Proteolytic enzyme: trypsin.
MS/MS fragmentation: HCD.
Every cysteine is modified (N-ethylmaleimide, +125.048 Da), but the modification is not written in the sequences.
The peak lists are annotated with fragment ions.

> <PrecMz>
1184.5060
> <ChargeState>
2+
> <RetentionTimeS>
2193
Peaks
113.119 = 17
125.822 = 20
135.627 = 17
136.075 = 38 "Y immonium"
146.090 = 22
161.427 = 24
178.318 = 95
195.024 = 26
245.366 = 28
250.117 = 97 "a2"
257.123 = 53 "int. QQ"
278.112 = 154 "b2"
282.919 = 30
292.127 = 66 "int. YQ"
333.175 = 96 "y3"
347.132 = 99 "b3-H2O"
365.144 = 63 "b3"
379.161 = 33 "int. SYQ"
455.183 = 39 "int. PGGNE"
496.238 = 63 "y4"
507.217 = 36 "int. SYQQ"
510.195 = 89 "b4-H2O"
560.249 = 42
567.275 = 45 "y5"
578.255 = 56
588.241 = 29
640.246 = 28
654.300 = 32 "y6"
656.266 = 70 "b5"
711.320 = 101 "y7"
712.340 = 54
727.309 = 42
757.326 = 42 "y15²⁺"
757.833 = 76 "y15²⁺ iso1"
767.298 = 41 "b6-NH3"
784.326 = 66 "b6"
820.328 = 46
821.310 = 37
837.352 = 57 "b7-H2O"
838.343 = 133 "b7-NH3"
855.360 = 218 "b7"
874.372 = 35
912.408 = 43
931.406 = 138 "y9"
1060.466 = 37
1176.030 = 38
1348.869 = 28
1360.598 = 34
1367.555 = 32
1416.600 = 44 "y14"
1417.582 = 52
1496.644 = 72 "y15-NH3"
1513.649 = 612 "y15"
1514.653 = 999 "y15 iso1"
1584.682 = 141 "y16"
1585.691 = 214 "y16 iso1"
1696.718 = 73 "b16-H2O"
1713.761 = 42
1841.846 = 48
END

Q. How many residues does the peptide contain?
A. 22 amino acid residues.

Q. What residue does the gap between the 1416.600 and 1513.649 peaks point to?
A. That is a gap of 97.049, so it matches proline (P) (residue mass 97.053).

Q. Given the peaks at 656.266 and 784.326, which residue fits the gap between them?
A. The distance between the peaks is 128.060, which fits the residue mass of glutamine (Q), 128.059.

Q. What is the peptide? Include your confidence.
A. NYSYQQAPGGNEQGYGSAYGEK - 0.99

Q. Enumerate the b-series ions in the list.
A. b2, b3, b5, b6 and b7.

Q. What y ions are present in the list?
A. y3, y4, y5, y6, y7, y9, y14, y15 and y16.

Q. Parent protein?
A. RHTO0S08e08856g1_1 (RHTO0S_08e08856g, A0A061B218, Rhodotorula toruloides), residues 17 to 38 (not unique: other genes encoding it, 1).

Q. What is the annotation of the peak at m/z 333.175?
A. m/z 333.175 corresponds to y3, i.e. the last 3 residues (GEK), charge 1+.